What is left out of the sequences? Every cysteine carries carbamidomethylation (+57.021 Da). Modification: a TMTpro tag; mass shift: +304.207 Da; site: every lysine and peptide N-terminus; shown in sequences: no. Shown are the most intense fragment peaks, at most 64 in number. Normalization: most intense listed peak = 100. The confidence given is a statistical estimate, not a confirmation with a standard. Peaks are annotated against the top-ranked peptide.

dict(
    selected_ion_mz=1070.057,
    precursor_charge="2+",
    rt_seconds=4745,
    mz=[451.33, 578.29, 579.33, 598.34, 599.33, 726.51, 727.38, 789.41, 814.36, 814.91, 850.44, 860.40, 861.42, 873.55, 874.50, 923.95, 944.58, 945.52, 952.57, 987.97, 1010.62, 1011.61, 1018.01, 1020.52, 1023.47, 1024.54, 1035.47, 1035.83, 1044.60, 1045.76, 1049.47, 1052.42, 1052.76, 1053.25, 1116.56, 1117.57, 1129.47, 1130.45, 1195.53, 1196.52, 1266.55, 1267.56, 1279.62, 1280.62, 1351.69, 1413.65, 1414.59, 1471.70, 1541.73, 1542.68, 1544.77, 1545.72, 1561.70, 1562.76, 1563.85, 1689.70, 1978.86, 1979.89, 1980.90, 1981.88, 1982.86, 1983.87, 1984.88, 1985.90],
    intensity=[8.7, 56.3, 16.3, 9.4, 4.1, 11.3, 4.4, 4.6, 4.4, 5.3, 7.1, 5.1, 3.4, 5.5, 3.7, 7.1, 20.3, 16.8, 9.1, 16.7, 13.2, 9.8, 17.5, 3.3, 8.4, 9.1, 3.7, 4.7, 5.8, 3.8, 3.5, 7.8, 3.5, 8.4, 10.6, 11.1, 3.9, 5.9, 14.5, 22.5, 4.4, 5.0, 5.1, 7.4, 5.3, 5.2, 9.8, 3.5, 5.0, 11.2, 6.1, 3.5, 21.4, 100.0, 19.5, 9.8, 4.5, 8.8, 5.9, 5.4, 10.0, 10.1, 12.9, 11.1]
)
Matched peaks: 451.33 y1, 578.29 b3, 579.33 b3 isotope, 598.34 y2, 599.33 y2 isotope, 726.51 y4, 727.38 y4 isotope, 789.41 b5, 860.40 b6, 861.42 b6 isotope, 873.55 y5, 874.50 y5 isotope, 944.58 y6, 1023.47 b7, 1052.42 a8, 1116.56 y8, 1195.53 b9, 1266.55 b10, 1279.62 y9, 1413.65 b11, 1541.73 b13, 1544.77 y12-NH3, 1545.72 y12-NH3 isotope, 1561.70 y12
Top hit: GTDPNAYGDAFGAFK, near certain, 99%
Modified residues: only the fixed ones | Calculated monoisotopic mass: 2138.0930 Da | Intensity explained: 36% | Cleavages seen: 9 of 14 | Neutral mass: 2138.099 Da | Residues the ladder does not order: G1-D3, P4-N5, G8-D9, G12-A13

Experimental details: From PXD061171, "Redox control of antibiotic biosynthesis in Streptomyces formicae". The sample analysed here came from Streptomyces formicae. Experimental condition: material: whole-cell biomass; medium: SFM agar; time: 5 days growth. Cleavage enzyme: trypsin. The fragmentation method was CID, and the measurements were made on Orbitrap Eclipse. Low-resolution MS/MS; allow 0.5 m/z on fragment masses.